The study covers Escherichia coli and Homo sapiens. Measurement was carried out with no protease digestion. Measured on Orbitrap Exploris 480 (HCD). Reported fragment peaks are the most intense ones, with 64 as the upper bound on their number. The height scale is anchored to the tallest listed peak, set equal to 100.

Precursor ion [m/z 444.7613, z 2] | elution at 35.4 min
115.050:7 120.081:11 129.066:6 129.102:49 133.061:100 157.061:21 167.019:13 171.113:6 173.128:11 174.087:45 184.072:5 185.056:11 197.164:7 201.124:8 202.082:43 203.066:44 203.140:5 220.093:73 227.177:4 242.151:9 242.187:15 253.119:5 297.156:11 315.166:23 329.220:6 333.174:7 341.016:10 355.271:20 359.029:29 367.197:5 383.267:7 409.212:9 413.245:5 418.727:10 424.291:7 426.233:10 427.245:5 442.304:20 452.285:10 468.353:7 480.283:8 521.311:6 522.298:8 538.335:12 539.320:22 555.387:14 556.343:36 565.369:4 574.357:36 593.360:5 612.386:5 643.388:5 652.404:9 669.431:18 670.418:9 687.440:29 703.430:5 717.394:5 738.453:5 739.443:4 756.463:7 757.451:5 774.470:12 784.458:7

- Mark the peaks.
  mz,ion
133.061,y1+
220.093,y2+
333.174,y3+
574.357,y5+
687.440,y6+
774.470,y7+
202.082,b2+
315.166,b3+
556.343,b5+
669.431,b6+
756.463,b7+
115.050,y1-H2O+
203.066,y2-NH3+
670.418,y6-NH3+
757.451,y7-NH3+
184.072,b2-H2O+
185.056,b2-NH3+
297.156,b3-H2O+
426.233,b4-NH3+
538.335,b5-H2O+
539.320,b5-NH3+
652.404,b6-NH3+
738.453,b7-H2O+
174.087,a2+
173.128,internal SL-CO
201.124,internal SL
227.177,internal II
242.187,internal LK
329.220,internal SLK
355.271,internal LKI
442.304,internal SLKI
468.353,internal LKII

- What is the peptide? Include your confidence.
  NSLKIISN (very strong)

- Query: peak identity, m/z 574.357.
  m/z 574.357 is identified as y5+, representing the last 5 residues (KIISN), charge 1+.